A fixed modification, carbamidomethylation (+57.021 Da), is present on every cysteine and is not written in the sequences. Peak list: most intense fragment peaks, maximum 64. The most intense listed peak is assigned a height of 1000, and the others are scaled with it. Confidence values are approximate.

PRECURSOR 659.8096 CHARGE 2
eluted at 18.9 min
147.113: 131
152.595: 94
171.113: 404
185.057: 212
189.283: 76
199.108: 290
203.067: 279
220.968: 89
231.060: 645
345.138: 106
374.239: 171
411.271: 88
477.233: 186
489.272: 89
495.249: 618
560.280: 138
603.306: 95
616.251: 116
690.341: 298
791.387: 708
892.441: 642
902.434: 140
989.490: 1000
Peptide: DDVPTTSNDNLK (99%)
Elemental formula: C53H87N15O24
Cleavages seen: 9 of 11
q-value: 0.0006
Neutral mass: 1317.605 Da
Identified fragments: y1 = 147.113, int. PT-28 = 171.113, int. PT = 199.108, a2 = 203.067, b2 = 231.060, y3 = 374.239, y4 = 489.272, y9^2+ = 495.249, y5 = 603.306, y6 = 690.341, y7 = 791.387, y8 = 892.441, y9 = 989.490

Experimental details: The sample: organism: Plasmodium falciparum. The enzyme used for digestion was trypsin. Ions fragmented via HCD.